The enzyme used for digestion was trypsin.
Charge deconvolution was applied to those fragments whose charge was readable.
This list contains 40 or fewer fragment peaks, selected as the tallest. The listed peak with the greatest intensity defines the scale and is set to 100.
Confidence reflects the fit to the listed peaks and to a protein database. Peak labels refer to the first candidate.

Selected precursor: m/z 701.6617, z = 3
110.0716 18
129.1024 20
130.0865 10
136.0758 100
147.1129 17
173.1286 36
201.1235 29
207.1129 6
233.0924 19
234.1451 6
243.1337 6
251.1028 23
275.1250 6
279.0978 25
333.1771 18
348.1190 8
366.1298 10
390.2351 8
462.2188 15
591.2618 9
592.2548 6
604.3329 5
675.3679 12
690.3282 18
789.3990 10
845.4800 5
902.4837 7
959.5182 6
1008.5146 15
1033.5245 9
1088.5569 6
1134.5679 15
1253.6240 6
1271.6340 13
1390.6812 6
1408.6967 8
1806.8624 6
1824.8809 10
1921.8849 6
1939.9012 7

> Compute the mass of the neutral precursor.
2101.963 Da, where the mass equals 3 times (m/z − 1.00728).

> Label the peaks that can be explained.
136.0758 (Y immonium); 173.1286 (SL-CO internal); 201.1235 (SL internal); 279.0978 (b(2)); 251.1028 (a(2)); 129.1024 (y(1)-H2O); 233.0924 (TM internal); 333.1771 (y(3)); 690.3282 (y(6)); 110.0716 (H immonium); 147.1129 (y(1)); 1134.5679 (y(10)); 462.2188 (y(4)); 1271.6340 (y(11)); 130.0865 (y(1)-NH3); 789.3990 (y(7)); 366.1298 (b(3)); 1824.8809 (y(16)); 591.2618 (y(5)); 1033.5245 (y(9)); 1408.6967 (y(12)); 348.1190 (b(3)-H2O); 902.4837 (y(8)); 1939.9012 (y(17)); 275.1250 (HH internal); 1253.6240 (y(11)-H2O); 592.2548 (y(5) isotope); 1806.8624 (y(16)-H2O); 1390.6812 (y(12)-H2O); 1921.8849 (y(17)-H2O)

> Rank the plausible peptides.
YDSLTDHHTMLVVEEGEK
How sure: 0.99